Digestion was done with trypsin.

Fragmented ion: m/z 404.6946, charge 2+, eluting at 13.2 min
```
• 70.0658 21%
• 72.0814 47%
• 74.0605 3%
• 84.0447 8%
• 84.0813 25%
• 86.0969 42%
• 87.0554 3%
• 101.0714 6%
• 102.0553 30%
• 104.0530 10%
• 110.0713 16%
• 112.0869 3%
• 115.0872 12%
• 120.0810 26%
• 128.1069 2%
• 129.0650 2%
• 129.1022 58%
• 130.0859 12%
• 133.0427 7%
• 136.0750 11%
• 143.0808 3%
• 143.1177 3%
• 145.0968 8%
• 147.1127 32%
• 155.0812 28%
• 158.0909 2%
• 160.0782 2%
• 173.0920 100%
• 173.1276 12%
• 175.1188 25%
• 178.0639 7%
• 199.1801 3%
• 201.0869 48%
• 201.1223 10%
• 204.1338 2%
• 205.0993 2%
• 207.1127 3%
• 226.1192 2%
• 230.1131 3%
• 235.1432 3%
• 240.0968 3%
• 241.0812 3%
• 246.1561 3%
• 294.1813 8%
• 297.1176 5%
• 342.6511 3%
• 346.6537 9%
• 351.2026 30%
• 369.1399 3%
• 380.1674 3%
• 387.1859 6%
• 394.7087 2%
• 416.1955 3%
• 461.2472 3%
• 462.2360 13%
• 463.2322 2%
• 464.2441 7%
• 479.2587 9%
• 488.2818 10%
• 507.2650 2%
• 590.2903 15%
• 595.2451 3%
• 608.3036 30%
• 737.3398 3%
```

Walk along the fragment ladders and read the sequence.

Precursor m/z 404.6946 at 2+ works out to 807.375 Da neutral mass.

y ladder (C-terminus first), start = water + proton (19.018):
y1 147.1127: +128.0949 = K
y2 294.1813: +147.0686 = F
y3 351.2026: +57.0213 = G
y4 479.2587: +128.0561 = Q
y5 608.3036: +129.0449 = E
y6 737.3398: +129.0362 = E
Delta mass, final y ion to intact peptide (MH+): 71.04 = A

Result: AEEQGFK, 807.376 Da (calculated).

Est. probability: 99%
Explained peaks: E-H2O immonium (84.0447) | K-NH3 immonium (84.0813) | Q immonium (101.0714) | E immonium (102.0553) | F immonium (120.0810) | y(1)-H2O (129.1022) | y(1)-NH3 (130.0859) | y(1) (147.1127) | a(2) (173.0920) | b(2) (201.0869) | y(2) (294.1813) | y(3) (351.2026) | y(4)-H2O (461.2472) | y(4)-NH3 (462.2360) | y(4) (479.2587) | y(5)-H2O (590.2903) | y(5) (608.3036) | y(6) (737.3398)